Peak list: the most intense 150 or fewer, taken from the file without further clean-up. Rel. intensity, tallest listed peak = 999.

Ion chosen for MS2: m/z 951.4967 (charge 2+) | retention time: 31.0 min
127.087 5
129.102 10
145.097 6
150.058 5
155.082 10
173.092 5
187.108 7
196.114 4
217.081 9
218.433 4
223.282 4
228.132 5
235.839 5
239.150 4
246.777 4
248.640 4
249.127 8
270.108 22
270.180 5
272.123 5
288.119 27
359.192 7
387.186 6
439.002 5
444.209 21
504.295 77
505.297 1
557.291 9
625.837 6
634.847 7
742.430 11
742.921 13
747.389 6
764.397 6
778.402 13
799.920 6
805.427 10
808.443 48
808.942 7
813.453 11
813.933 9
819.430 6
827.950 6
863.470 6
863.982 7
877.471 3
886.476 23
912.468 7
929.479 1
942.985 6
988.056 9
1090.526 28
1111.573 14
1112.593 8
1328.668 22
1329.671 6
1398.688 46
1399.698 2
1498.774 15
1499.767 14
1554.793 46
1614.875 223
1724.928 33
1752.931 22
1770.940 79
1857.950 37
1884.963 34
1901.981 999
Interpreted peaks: y(1) +M at 150.058, y(2) +V at 249.127, y(4) +RV at 504.295, y(6) +QD at 747.389, y(9) +TQN at 1090.526, y(14) at 1614.875, b(2) +AT at 173.092, b(3) +D at 288.119, b(4) +V at 387.186, b(5) +G at 444.209, b(6) +I at 557.291, b(13) at 1398.688, b(14) +R at 1554.793, b(16) +VV at 1752.931, y(11)-NH3 at 1328.668, y(13)-NH3 at 1498.774, b(2)-H2O at 155.082, b(3)-H2O at 270.108, a(2) at 145.097, a(4) at 359.192, a(16) at 1724.928, precursor-NH3++ at 942.985, precursor at 1901.981, internal-VGI at 270.180, internal-DVG at 272.123, y(4) isotope at 505.297, y(11)-NH3 isotope at 1329.671, b(13) isotope at 1399.698, y(13)-NH3 isotope at 1499.767
Rank 1: ATDVGIVRTQNQDRVVM (90%)
Mass error: -0.0 ppm
Matched intensity: 79%
Backbone bonds with an ion: 11 of 16
Protein: Putative 2C-like protein phosphatase (PA4673.14, C6JW52)
Position in protein: 38-54
Precursor neutral mass: 1900.979 Da
Order not shown by the fragments: A1-T2, V7-R8, T9-N11, Q12-D13

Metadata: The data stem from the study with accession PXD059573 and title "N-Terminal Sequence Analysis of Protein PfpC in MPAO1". This sample is of Pseudomonas aeruginosa PAO1 origin. Conditions of this sample: strain: MPAO1; extract: in-gel protease digest. Proteins were proteolysed with chymotrypsin. The peptides were measured on Q Exactive HF.